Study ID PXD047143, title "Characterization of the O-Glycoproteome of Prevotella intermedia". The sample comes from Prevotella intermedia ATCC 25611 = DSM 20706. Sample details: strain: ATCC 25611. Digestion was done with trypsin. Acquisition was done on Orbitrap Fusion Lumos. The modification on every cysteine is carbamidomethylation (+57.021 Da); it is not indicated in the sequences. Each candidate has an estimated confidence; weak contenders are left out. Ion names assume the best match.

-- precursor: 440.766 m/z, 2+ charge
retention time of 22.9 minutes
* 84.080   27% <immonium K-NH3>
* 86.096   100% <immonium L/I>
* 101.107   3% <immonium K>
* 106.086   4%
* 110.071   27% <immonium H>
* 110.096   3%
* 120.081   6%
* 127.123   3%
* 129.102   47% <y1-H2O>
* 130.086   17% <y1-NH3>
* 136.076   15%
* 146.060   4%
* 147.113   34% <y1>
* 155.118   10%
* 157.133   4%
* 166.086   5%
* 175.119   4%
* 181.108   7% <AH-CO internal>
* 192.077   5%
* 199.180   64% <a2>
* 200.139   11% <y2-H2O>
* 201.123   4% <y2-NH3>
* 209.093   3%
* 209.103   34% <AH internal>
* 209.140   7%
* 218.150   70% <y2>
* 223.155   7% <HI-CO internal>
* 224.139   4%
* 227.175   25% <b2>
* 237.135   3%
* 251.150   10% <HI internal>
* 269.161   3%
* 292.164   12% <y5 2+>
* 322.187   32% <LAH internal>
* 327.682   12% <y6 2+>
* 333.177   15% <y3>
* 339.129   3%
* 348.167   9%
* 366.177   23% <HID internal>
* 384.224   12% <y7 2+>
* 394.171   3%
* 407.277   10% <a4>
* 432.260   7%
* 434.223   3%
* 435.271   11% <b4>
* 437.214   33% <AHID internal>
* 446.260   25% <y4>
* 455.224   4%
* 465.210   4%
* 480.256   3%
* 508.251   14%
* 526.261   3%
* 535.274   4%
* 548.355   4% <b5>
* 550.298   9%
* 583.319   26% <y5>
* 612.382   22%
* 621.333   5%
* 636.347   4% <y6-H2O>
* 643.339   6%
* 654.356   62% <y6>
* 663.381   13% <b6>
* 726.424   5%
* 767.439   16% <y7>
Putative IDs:
- LLAHIDAK, probability 99%
Calculated monoisotopic mass: 879.5178 Da
Matched intensity: 81%
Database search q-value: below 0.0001
Order taken from the database: none